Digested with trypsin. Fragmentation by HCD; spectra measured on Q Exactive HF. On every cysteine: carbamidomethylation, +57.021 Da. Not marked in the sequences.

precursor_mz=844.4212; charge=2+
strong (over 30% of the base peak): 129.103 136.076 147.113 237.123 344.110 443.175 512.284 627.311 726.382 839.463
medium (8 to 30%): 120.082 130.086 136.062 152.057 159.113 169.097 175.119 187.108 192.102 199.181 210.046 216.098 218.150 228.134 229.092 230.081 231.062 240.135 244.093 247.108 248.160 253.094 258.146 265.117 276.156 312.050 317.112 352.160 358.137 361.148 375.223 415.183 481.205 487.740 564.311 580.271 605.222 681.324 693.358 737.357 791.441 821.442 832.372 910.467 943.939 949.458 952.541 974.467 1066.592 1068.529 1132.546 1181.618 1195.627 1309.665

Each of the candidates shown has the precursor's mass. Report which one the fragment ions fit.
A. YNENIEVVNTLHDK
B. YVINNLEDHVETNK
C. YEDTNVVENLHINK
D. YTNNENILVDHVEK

D fits best.

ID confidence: 0.99
Interpreted peaks: 129.103 is y1-H2O, 130.086 is y1-NH3, 136.076 is immonium Y, 147.113 is y1, 216.098 is internal-TN, 228.134 is internal-NI, 229.092 is internal-NN, 237.123 is a2, 244.093 is internal-NE, 247.108 is b2-H2O, 253.094 is internal-DH, 258.146 is y2-H2O, 265.117 is b2, 276.156 is y2, 352.160 is internal-VDH, 358.137 is internal-NNE, 361.148 is b3-H2O, 375.223 is y3, 481.205 is internal-DHVE, 512.284 is y4, 605.222 is b5-NH3, 627.311 is y5, 726.382 is y6, 821.442 is y7-H2O, 839.463 is y7, 952.541 is y8, 1066.592 is y9, 1195.627 is y10, 1309.665 is y11